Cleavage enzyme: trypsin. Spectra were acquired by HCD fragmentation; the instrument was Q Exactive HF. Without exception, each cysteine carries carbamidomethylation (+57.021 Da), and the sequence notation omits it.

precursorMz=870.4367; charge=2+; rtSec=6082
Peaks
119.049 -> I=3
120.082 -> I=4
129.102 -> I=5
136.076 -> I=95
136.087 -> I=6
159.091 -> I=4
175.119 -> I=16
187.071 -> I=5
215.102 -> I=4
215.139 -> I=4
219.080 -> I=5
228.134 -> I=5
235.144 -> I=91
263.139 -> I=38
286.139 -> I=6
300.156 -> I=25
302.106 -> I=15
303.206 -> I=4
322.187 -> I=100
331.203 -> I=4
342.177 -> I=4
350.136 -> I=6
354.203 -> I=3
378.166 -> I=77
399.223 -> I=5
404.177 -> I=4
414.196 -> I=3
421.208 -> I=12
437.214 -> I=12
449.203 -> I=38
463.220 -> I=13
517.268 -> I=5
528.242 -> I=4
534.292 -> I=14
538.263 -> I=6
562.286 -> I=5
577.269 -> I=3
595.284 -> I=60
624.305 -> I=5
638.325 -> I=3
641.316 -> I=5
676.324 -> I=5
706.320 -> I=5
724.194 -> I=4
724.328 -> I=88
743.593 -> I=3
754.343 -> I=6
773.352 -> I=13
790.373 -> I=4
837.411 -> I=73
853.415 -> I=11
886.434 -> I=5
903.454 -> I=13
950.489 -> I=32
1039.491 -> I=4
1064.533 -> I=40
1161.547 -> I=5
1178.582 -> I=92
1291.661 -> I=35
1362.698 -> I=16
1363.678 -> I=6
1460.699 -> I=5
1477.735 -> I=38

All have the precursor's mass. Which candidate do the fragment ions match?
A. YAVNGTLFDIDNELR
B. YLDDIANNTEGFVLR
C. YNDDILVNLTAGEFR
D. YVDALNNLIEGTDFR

YVDALNNLIEGTDFR, choice D. Tally of matched b and y ions: 1 for A, 1 for B, 2 for C and 20 for D.

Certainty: 0.99
Labelled peaks:
120.082,imm. F
136.076,imm. Y
175.119,y1
187.071,int(DA)
215.102,int(VD)
228.134,int(LN)
235.144,a2
263.139,b2
286.139,int(VDA)
300.156,int(DAL)
322.187,y2
342.177,int(LNN)
378.166,b3
399.223,int(VDAL)
414.196,int(DALN)
421.208,a4
437.214,y3
449.203,b4
534.292,a5
538.263,y4
562.286,b5
577.269,y5-H2O
595.284,y5
676.324,b6
706.320,y6-H2O
724.328,y6
773.352,b7-NH3
790.373,b7
837.411,y7
886.434,b8-NH3
903.454,b8
950.489,y8
1064.533,y9
1161.547,y10-NH3
1178.582,y10
1291.661,y11
1362.698,y12
1460.699,y13-NH3
1477.735,y13